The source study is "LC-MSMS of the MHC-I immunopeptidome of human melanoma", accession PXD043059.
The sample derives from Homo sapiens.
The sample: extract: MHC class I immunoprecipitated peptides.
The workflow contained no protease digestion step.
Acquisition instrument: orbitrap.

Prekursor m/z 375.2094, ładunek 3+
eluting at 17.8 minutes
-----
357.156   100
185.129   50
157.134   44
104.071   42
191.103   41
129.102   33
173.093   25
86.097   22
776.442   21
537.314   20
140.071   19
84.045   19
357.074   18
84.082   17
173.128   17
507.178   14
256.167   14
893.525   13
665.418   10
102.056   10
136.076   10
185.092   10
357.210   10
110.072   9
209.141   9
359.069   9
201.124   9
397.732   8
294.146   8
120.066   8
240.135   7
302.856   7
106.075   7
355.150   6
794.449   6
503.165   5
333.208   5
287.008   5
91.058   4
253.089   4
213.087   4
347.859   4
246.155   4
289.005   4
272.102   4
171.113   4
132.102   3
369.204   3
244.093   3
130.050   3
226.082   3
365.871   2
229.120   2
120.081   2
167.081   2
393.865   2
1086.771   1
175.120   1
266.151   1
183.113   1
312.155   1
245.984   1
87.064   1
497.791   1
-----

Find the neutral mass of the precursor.
Result 1122.606 Da; calc: (m/z − 1.00728) × 3.

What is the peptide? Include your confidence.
{"ETVEKYKRA": "99%"}

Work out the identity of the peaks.
y6-H2O (776.442); y4 (537.314); imm(E-H2O) (84.045); imm(K-NH3) (84.082); y7 (893.525); y5 (665.418); a1 (102.056); imm(Y) (136.076); y6^2 (397.732); y6 (794.449); y5^2 (333.208); b2-H2O (213.087); y2 (246.155); p-H2O^3 (369.204); b3-H2O (312.155); y8^2 (497.791)

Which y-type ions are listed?
y2, y4, y5, y6, y7 and y8.

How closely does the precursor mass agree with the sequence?
The m/z calculates to 375.2084, so the error is +2.7 ppm.

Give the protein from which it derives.
GrpE protein homolog 1, mitochondrial (GRPEL1, Q9HAV7), residues 73 to 81.